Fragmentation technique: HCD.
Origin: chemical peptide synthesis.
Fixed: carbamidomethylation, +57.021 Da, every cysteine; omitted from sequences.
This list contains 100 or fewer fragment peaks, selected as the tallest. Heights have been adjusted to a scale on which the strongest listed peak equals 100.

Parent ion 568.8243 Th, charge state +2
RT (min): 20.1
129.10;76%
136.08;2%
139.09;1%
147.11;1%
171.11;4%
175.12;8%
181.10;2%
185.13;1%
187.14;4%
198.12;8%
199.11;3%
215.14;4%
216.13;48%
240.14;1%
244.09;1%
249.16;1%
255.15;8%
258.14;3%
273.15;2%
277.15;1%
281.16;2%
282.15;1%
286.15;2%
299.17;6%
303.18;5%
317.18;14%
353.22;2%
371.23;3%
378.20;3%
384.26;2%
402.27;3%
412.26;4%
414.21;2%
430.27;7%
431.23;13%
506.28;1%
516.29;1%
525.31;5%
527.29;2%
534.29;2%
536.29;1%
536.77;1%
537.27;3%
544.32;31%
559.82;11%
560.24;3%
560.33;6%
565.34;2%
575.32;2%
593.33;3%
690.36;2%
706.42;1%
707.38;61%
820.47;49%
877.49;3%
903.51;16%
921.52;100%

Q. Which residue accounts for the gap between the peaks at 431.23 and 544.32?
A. The residue matching the gap of 113.09 is leucine or isoleucine (L/I), residue mass 113.08.

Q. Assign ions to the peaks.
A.
136.08: imm(Y)
175.12: y(1)
187.14: internal-TL-28
198.12: b(2)-18
199.11: b(2)-17
215.14: internal-TL
216.13: b(2)
249.16: internal-LY-28
277.15: internal-LY
286.15: y(2)-17
299.17: b(3)-18
303.18: y(2)
317.18: b(3)
378.20: internal-TLY
402.27: a(4)
412.26: b(4)-18
414.21: y(3)-17
430.27: b(4)
431.23: y(3)
525.31: y(8)^2+
527.29: y(4)-17
544.32: y(4)
559.82: precursor-18^2+
565.34: a(5)
575.32: b(5)-18
593.33: b(5)
690.36: y(5)-17
706.42: b(6)
707.38: y(5)
820.47: y(6)
903.51: y(7)-18
921.52: y(7)

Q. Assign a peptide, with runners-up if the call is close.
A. {"SKTLYLQQR": "firm, 99%"}

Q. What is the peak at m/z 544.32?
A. The signal at m/z 544.32 is annotated y(4): the last 4 residues (LQQR), charge 1+.